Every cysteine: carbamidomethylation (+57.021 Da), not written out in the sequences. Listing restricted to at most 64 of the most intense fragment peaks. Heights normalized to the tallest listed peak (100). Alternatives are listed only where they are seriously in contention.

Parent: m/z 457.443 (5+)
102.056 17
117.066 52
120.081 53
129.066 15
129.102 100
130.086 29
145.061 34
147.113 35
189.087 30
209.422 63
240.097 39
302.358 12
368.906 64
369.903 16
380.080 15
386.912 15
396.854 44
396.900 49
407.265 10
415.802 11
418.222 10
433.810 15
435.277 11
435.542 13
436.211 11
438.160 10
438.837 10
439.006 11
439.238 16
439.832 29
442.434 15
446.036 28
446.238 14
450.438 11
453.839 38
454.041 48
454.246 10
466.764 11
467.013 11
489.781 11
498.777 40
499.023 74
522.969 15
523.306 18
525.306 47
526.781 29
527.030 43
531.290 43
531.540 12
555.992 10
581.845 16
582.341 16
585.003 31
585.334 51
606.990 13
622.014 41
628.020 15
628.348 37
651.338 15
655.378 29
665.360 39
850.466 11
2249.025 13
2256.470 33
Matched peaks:
m/z 147.113: y1
m/z 407.265: y3
m/z 651.338: y5
m/z 850.466: y7
m/z 489.781: y8^2
m/z 525.306: y9^2
m/z 581.845: y10^2
m/z 655.378: y11^2
m/z 522.969: y13^3
m/z 555.992: y14^3
m/z 585.003: y15^3
m/z 628.020: y16^3
m/z 446.036: y19^5
m/z 145.061: b2
m/z 129.102: y1-H2O
m/z 130.086: y1-NH3
m/z 117.066: a2
m/z 453.839: parent-H2O^5
m/z 454.041: parent-NH3^5
m/z 102.056: immonium E
m/z 120.081: immonium F
m/z 446.238: y19^5 13C
m/z 454.246: parent-NH3^5 13C
m/z 523.306: y13^3 13C
m/z 585.334: y15^3 13C
Ranking:
* GSEQESVKEFLAKAKEDFLK | 0.99
Modifications: none; Elemental formula: C102H163N25O34; Explained intensity: 43%; Backbone bonds with an ion: 14 of 19; Protein match: cAMP-dependent protein kinase catalytic subunit alpha (PRKACA, P17612); Protein positions: 10-29; Species: Homo sapiens; Observed mass: 2282.179 Da

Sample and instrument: The sample was prepared from Homo sapiens. Sample conditions: material: cultured breast cancer cells. Peptides were produced with trypsin as the protease. Frag. method: HCD.